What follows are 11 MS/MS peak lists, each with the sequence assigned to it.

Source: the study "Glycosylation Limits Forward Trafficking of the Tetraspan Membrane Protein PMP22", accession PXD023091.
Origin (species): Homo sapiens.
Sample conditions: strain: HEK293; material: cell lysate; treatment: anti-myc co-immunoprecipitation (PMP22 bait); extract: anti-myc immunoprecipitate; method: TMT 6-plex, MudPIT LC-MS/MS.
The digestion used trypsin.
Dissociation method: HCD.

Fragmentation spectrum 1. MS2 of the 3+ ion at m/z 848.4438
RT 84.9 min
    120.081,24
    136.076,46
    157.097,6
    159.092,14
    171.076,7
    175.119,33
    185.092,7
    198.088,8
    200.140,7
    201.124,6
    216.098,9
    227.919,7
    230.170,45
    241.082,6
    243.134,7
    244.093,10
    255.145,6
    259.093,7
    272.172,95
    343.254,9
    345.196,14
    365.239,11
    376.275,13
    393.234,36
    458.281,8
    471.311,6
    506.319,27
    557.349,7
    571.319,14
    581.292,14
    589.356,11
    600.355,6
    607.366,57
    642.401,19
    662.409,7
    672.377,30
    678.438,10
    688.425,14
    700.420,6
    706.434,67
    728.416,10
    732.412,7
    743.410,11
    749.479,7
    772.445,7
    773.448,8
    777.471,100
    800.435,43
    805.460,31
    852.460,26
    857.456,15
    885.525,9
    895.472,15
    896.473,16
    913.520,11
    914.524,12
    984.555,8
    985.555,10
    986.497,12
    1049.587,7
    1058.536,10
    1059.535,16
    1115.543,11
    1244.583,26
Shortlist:
1. [TMT6plex]-DIVDAGLAGDTNLYYMALIER isolated at M+1 (prob. 99%)
Intensity explained: 32% | Bond coverage: 12 of 20 | Source protein: THO complex subunit 5 (THOC5, Q13769) | Organism: Homo sapiens
Assigned peaks:
136.08,immonium Y
175.12,y1
230.17,whole tag
244.09,int DAG
345.20,b1
458.28,b2
557.35,b3
672.38,b4
732.41,y6
743.41,b5
772.45,a6
773.45,a6 13C
800.44,b6
885.53,a7
895.47,y7
896.47,y7 13C
913.52,b7
914.52,b7 13C
984.56,b8
985.56,b8 13C
1058.54,y8
1059.54,y8 13C

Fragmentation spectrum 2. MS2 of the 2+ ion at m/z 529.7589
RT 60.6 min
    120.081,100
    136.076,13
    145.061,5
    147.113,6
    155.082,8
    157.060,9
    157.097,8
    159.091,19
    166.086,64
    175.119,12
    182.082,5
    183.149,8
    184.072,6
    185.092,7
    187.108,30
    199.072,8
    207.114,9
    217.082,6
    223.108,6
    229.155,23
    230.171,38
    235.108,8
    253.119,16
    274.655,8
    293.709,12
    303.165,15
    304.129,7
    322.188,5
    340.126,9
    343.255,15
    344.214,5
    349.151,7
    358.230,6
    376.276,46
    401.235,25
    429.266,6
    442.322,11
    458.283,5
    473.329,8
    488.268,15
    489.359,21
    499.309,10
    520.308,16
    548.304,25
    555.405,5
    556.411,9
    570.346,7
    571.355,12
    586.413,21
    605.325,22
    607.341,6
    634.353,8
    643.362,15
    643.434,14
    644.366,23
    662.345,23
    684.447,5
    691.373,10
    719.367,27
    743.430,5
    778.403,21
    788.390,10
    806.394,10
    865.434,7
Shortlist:
1. [TMT6plex]-GGGFGGGSSF (prob. 99%)
Precursor error: +0.1 ppm | Intensity explained: 45% | Bond coverage: 8 of 9 | Source protein: Keratin, type II cytoskeletal 2 epidermal (KRT2, P35908) | Organism: Homo sapiens | Cleavage: one end was not made by the enzyme
Assigned peaks:
120.08,immonium F
166.09,y1
230.17,whole tag
235.11,y2-H2O
253.12,y2
344.21,b2
401.24,b3
520.31,a4
548.30,b4
605.33,b5
634.35,a6
662.35,b6
691.37,a7
719.37,b7
778.40,a8
788.39,b8-H2O
806.39,b8

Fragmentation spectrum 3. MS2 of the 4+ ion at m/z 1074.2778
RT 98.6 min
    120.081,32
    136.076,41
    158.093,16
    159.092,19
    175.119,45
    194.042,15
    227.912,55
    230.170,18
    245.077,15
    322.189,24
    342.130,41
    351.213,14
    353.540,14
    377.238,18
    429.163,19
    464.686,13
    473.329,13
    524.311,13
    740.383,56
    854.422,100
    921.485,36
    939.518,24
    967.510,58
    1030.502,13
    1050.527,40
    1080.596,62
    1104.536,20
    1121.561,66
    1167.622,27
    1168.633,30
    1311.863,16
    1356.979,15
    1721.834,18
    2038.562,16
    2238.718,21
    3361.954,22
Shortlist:
1. [TMT6plex]-FFTDNLLSPEDWGLQNSTLYSGLDEVAEEQTQLFR isolated at M+2 (prob. 85%)
2. another sequence or form (prob. 15%)
Intensity explained: 79% | Bond coverage: 13 of 34 | Source protein: Cyclic AMP-dependent transcription factor ATF-6 beta (ATF6B, Q99941) | Organism: Homo sapiens
Assigned peaks:
120.08,immonium F
136.08,immonium Y
158.09,y1-NH3
159.09,immonium W
175.12,y1
230.17,whole tag
245.08,int ED
322.19,y2
342.13,int PED
377.24,b1
429.16,int SPED
524.31,b2
740.38,b4
854.42,b5
921.49,y7
939.52,a6
967.51,b6
1050.53,y8
1080.60,b7
1104.54,y9-NH3
1121.56,y9
1167.62,b8
1168.63,b8 13C
1721.83,y15

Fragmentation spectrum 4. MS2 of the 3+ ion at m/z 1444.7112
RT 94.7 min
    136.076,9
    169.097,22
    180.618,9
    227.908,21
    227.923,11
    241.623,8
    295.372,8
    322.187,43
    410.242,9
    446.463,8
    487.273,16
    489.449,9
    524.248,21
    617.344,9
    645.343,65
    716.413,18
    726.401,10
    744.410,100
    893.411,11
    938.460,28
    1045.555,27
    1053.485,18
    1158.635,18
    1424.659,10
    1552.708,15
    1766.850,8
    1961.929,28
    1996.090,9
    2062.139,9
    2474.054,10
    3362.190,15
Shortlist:
1. [TMT6plex]-EQGTVPGFIGFGTSQSDLGYVPAIQGAEEIDSLVDSDFR isolated at M+1 (prob. 90%)
Intensity explained: 73% | Bond coverage: 11 of 38 | Source protein: E3 ubiquitin-protein ligase listerin (LTN1, O94822) | Organism: Homo sapiens
Assigned peaks:
136.08,immonium Y
169.10,int PA
322.19,y2
410.24,int PAIQ
487.27,b2
524.25,y4
617.34,a4
645.34,b4
716.41,a5
726.40,b5-H2O
744.41,b5
938.46,y8
1045.56,b8
1053.49,y9
1158.64,b9
1424.66,y12
1552.71,y14

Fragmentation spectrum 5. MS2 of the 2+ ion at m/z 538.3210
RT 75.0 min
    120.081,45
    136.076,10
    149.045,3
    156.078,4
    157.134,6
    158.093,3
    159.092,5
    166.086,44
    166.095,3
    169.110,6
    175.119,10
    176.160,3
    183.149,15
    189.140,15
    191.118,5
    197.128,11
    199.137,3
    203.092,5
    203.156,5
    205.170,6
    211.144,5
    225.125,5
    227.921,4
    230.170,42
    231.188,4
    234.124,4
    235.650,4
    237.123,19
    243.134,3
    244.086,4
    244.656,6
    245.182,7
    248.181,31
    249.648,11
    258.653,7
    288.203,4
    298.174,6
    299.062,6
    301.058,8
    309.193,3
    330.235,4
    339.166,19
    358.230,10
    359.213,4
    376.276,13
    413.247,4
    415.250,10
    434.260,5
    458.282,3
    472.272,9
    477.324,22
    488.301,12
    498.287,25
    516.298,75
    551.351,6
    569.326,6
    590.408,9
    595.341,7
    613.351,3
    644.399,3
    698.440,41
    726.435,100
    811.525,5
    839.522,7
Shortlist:
1. [TMT6plex]-QGTPLIAF (prob. 99%)
Precursor error: -0.2 ppm | Intensity explained: 59% | Bond coverage: 7 of 7 | Source protein: Pre-rRNA-processing protein TSR1 homolog (TSR1, Q2NL82) | Organism: Homo sapiens | Cleavage: one end was not made by the enzyme
Assigned peaks:
120.08,immonium F
166.09,y1
183.15,int PL-CO
211.14,int PL
230.17,whole tag
237.12,y2
330.24,a1
358.23,b1
415.25,b2
488.30,a3
498.29,b3-H2O
516.30,b3
595.34,b4-H2O
613.35,b4
698.44,a5
726.44,b5
811.53,a6
839.52,b6

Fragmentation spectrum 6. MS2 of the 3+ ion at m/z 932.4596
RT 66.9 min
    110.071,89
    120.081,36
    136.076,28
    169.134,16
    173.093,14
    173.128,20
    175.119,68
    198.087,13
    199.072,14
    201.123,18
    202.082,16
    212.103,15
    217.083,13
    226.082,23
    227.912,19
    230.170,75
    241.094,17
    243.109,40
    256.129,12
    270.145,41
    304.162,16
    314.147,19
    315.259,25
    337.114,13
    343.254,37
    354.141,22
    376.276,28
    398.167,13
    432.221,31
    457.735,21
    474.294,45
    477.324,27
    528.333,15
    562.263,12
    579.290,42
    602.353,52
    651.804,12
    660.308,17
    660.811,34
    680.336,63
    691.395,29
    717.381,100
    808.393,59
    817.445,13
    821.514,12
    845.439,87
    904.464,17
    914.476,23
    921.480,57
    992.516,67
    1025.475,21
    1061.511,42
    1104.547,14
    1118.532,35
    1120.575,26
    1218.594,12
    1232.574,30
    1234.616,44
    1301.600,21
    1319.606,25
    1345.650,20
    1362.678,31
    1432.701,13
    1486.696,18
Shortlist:
1. [TMT6plex]-IMQDQSEGNSLQNQALQTFQER isolated at M+1 (prob. 99%)
Intensity explained: 67% | Bond coverage: 20 of 21 | Source protein: Golgin subfamily A member 5 (GOLGA5, Q8TBA6) | Organism: Homo sapiens
Assigned peaks:
120.08,immonium F
173.13,int SL-CO
175.12,y1
199.07,int SE-H2O
201.12,int SL
202.08,int NS
217.08,int SE
230.17,whole tag
243.11,int QN
304.16,y2
314.15,int NQA
315.26,a1
343.25,b1
432.22,y3
474.29,b2
562.26,y4-NH3
579.29,y4
602.35,b3
680.34,y5
717.38,b4
808.39,y6
817.45,a5
845.44,b5
921.48,y7
992.52,y8
1061.51,b7
1118.53,b8
1120.58,y9
1232.57,b9
1234.62,y10
1301.60,b10-H2O
1319.61,b10
1345.65,y11-NH3
1362.68,y11
1432.70,b11

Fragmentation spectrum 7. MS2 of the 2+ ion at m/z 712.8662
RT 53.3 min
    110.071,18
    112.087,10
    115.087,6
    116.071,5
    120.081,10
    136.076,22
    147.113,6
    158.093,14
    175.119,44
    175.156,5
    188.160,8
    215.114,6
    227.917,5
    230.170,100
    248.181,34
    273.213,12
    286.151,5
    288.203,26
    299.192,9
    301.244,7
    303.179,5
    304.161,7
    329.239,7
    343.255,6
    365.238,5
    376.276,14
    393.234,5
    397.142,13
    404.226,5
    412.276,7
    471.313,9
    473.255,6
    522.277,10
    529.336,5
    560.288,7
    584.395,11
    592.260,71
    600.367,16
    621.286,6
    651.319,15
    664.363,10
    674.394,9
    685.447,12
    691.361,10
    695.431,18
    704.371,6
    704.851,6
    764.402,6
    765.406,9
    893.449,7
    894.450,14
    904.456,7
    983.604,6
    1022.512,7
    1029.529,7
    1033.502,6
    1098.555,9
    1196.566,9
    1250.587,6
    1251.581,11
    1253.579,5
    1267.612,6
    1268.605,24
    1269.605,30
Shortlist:
1. [TMT6plex]-YEELQ[Deamidated]QTAGR (prob. 90%)
2. [TMT6plex]-YEELQQ[Deamidated]TAGR (prob. 5%)
Positional isomers that this scan does not fully resolve.
Precursor error: +2.3 ppm | Intensity explained: 32% | Bond coverage: 8 of 9 | Source protein: Keratin, type II cytoskeletal 5 (KRT5, P13647) | Organism: Homo sapiens
Assigned peaks under the best match:
112.09,immonium R-NH3
136.08,immonium Y
158.09,y1-NH3
175.12,y1
215.11,y2-NH3
230.17,whole tag
286.15,y3-NH3
303.18,y3
365.24,a1
393.23,b1
404.23,y4
522.28,b2
651.32,b3
764.40,b4
893.45,b5

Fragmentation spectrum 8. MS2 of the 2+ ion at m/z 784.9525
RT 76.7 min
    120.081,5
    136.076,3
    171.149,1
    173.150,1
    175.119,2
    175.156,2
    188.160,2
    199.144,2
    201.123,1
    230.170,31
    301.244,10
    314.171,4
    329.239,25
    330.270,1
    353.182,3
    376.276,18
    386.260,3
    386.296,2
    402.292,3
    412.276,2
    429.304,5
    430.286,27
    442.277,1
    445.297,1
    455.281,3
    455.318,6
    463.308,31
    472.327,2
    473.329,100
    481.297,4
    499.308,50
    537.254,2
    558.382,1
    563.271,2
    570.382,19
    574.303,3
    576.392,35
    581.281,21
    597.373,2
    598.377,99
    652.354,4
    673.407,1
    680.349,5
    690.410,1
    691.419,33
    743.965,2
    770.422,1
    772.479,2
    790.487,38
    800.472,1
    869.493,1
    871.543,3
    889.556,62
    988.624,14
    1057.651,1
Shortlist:
1. [TMT6plex]-VTC[Trioxidation]VVVDISK[TMT6plex] (prob. 90%)
Precursor error: +0.5 ppm | Intensity explained: 53% | Bond coverage: 9 of 9
Assigned peaks:
171.15,int VV-CO
199.14,int VV
201.12,int IS
230.17,whole tag
301.24,a1
314.17,int VVD
329.24,b1
376.28,y1
402.29,a2
412.28,b2-H2O
430.29,b2
445.30,y2-H2O
463.31,y2
558.38,y3-H2O
563.27,b3-H2O
576.39,y3
581.28,b3
652.35,a4
673.41,y4-H2O
680.35,b4
691.42,y4
772.48,y5-H2O
790.49,y5
871.54,y6-H2O
889.56,y6
988.62,y7

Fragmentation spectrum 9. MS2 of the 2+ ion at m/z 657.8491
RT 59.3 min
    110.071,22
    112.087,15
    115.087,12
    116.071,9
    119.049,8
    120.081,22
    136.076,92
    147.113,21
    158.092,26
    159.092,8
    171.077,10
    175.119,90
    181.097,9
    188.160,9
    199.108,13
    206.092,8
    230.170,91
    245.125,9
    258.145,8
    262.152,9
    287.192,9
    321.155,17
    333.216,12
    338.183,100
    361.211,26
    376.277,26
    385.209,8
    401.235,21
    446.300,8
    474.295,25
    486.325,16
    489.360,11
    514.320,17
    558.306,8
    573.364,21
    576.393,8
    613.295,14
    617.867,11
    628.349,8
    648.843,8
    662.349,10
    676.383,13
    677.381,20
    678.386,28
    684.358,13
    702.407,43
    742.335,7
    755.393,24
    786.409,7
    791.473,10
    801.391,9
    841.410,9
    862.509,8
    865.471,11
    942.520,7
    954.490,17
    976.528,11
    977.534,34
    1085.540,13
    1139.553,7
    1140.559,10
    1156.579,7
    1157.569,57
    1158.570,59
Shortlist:
1. [TMT6plex]-MLVEYSTSR (prob. 99%)
Precursor error: -1.2 ppm | Intensity explained: 41% | Bond coverage: 7 of 8 | Source protein: Golgi to ER traffic protein 4 homolog (GET4, Q7L5D6) | Organism: Homo sapiens | Cleavage: one end was not made by the enzyme
Assigned peaks:
112.09,immonium R-NH3
136.08,immonium Y
158.09,y1-NH3
175.12,y1
230.17,whole tag
245.13,y2-NH3
262.15,y2
333.22,a1
361.21,b1
446.30,a2
474.30,b2
573.36,b3
613.30,y5
648.84,prec-H2O^2
702.41,b4
742.34,y6
841.41,y7
865.47,b5
954.49,y8

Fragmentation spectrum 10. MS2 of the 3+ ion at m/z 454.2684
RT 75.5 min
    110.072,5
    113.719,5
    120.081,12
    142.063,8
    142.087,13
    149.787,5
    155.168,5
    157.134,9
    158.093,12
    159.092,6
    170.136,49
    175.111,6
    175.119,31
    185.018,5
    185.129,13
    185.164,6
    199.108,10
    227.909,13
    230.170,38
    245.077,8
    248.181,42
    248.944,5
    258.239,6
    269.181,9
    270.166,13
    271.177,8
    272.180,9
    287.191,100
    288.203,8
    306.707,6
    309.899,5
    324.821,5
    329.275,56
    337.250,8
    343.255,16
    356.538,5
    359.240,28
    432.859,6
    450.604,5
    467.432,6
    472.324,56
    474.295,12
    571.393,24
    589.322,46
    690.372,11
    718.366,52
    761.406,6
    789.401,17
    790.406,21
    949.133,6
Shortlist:
1. [TMT6plex]-LMDEAVLALR isolated at M+1 (prob. 99%)
Intensity explained: 45% | Bond coverage: 9 of 9 | Source protein: Stalled ribosome sensor GCN1 (GCN1, Q92616) | Organism: Homo sapiens
Assigned peaks:
158.09,y1-NH3
175.12,y1
230.17,whole tag
271.18,y2-NH3
288.20,y2
343.26,b1
359.24,y3
472.32,y4
474.30,b2
571.39,y5
589.32,b3
690.37,a4
718.37,b4
761.41,a5
789.40,b5
790.41,b5 13C

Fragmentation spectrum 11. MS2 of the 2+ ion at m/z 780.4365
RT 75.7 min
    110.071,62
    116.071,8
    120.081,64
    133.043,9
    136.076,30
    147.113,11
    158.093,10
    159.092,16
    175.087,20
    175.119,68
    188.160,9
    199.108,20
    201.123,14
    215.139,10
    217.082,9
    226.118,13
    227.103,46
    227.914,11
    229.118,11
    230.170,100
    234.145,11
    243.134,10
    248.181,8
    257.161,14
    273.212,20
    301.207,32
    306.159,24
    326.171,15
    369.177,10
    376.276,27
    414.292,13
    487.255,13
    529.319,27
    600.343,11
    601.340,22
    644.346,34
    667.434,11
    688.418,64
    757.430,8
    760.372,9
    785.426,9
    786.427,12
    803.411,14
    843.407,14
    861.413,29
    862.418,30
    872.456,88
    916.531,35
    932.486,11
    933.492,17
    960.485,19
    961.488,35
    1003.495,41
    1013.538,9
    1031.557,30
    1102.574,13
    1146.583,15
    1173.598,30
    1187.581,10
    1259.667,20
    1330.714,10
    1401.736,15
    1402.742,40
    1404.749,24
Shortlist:
1. [TMT6plex]-ALDDLDMVAIVR (prob. 99%)
Precursor error: -0.5 ppm | Intensity explained: 45% | Bond coverage: 10 of 11 | Source protein: X-ray repair cross-complementing protein 5 (XRCC5, P13010) | Organism: Homo sapiens | Cleavage: one end was not made by the enzyme
Assigned peaks:
158.09,y1-NH3
175.12,y1
230.17,whole tag
257.16,y2-NH3
273.21,a1
301.21,b1
414.29,b2
529.32,b3
644.35,b4
688.42,y6
757.43,b5
872.46,b6
916.53,y8
1003.50,b7
1013.54,y9-H2O
1031.56,y9
1102.57,b8
1146.58,y10
1173.60,b9
1259.67,y11